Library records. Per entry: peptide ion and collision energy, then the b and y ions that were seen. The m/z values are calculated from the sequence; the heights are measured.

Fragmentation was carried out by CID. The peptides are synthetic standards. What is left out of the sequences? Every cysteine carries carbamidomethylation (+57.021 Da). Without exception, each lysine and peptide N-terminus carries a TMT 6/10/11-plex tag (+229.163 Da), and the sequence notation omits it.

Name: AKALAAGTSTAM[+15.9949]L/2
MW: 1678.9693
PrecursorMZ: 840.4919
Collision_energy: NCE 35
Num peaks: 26
279.137 50 y2
301.207 10 b1
350.174 10 y3
451.222 10 y4
492.834 80 b6^2+
521.345 30 b7^2+
538.254 50 y5
571.869 120 b8^2+
615.385 170 b9^2+
658.465 80 b2
665.908 390 b10^2+
696.323 40 y7
701.427 769 b11^2+
729.502 150 b3
767.360 80 y8
774.945 999 b12^2+
842.586 30 b4
913.624 300 b5
951.482 10 y10
984.661 270 b6
1041.682 100 b7
1142.730 180 b8
1229.762 110 b9
1330.809 90 b10
1379.777 20 y12
1401.847 110 b11

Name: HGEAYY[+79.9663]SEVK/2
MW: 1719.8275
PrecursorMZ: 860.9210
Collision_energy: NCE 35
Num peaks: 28
367.229 410 b1
376.276 999 y1
394.200 10 b5^2+
424.251 210 b2
467.728 10 y5^2+
475.344 470 y2
515.715 50 b6^2+
549.260 20 y6^2+
553.293 939 b3
559.231 60 b7^2+
584.778 60 y7^2+
604.387 100 y3
623.753 60 b8^2+
624.330 400 b4
649.299 40 y8^2+
673.287 180 b9^2+
677.810 70 y9^2+
691.419 320 y4
787.394 549 b5
934.448 240 y5
1030.423 120 b6
1097.512 380 y6
1117.455 110 b7
1168.549 769 y7
1246.498 340 b8
1297.591 20 y8
1345.566 450 b9
1354.613 569 y9

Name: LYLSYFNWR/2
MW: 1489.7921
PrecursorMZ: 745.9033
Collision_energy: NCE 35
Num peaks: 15
343.254 440 b1
361.198 80 y2
475.241 50 y3
506.318 509 b2
619.402 390 b3
622.310 120 y4
706.434 310 b4
785.373 170 y5
869.497 330 b5
872.405 579 y6
985.489 519 y7
1016.565 290 b6
1130.608 490 b7
1148.552 999 y8
1316.688 130 b8

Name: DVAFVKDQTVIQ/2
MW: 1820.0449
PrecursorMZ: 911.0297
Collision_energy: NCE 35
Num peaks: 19
345.197 60 b1
444.266 40 b2
515.303 50 b3
559.852 50 b6^2+
617.366 470 b7^2+
662.371 70 b4
681.395 100 b8^2+
731.919 400 b9^2+
761.440 60 b5
781.453 629 b10^2+
837.995 999 b11^2+
1060.620 60 y7
1118.697 30 b6
1159.688 30 y8
1233.724 80 b7
1306.757 40 y9
1361.783 20 b8
1377.794 40 y10
1476.862 30 y11

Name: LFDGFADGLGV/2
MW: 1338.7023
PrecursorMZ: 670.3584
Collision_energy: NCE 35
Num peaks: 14
343.254 45 b1
345.213 45 y4
460.240 227 y5
490.323 91 b2
531.277 136 y6
605.350 91 b3
662.371 318 b4
809.440 182 b5
850.394 45 y9
880.477 363 b6
995.504 182 b7
997.463 45 y10
1052.525 999 b8
1165.609 136 b9

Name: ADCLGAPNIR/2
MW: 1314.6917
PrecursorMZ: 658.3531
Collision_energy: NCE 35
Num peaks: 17
288.203 30 y2
301.207 120 b1
402.246 10 y3
416.234 759 b2
499.299 210 y4
570.336 80 y5
576.265 200 b3
627.357 260 y6
689.349 160 b4
740.441 140 y7
746.370 350 b5
817.408 999 b6
900.472 989 y8
914.460 10 b7
1015.499 230 y9
1028.503 210 b8
1141.587 150 b9

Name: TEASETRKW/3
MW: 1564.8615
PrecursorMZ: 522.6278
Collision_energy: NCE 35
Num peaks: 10
331.218 10 b1
410.256 999 y4^2+
460.260 390 b2
502.764 50 b7^2+
531.298 30 b3
553.811 110 y7^2+
562.355 80 y2
618.330 70 b4
747.372 370 b5
848.420 10 b6

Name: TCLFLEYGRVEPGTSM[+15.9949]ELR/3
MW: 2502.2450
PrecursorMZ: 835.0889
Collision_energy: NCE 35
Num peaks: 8
288.203 91 y2
685.360 91 b9^2+
755.870 272 y13^2+
799.416 999 b11^2+
820.391 182 y14^2+
906.435 182 y8
993.528 182 b6
1108.532 363 b17^2+

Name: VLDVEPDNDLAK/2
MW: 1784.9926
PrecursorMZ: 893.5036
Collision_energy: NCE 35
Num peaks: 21
329.239 160 b1
376.276 150 y1
442.323 140 b2
447.313 100 y2
557.350 999 b3
560.397 450 y3
656.418 260 b4
675.424 40 y4
785.461 819 b5
789.467 470 y5
904.494 40 y6
997.540 340 b7
1001.547 899 y7
1111.583 30 b8
1130.589 200 y8
1226.610 290 b9
1229.657 539 y9
1339.694 50 b10
1344.684 140 y10
1410.731 70 b11
1457.769 170 y11